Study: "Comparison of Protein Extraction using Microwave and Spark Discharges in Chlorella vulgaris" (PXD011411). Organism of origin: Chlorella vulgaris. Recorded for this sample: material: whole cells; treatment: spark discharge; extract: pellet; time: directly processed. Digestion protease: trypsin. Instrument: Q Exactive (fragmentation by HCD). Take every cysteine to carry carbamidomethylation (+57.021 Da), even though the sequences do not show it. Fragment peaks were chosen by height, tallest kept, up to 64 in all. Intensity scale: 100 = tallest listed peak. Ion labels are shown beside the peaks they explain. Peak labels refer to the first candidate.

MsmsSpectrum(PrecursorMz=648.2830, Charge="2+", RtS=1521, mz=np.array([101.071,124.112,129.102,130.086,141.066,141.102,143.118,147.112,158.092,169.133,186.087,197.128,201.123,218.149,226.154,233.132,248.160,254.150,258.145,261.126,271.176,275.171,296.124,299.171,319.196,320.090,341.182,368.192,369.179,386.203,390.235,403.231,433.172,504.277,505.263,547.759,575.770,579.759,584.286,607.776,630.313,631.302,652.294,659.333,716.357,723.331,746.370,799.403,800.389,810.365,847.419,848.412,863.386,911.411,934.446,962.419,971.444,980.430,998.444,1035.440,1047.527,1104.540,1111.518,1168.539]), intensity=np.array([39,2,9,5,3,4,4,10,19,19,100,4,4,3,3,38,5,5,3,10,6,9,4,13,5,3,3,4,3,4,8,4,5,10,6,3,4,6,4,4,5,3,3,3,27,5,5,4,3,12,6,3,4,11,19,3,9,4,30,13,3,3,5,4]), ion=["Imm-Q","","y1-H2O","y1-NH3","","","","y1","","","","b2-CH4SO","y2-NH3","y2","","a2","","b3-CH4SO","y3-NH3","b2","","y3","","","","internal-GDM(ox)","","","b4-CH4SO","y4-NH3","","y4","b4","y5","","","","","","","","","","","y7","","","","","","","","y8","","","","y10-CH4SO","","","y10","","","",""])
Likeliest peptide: M(ox)LGDM(ox)PDTQGAK, probability 0.99
PTMs: oxidation on M1 and oxidation on M5
Calculated mass: 1294.5533 Da
Share of listed intensity explained: 38%
Backbone bonds with an ion: 8 of 11
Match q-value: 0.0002
Organism: Chlorella vulgaris
Observed mass: 1294.551 Da
Order not shown by the fragments: M1-L2, G3-D4, P6-D7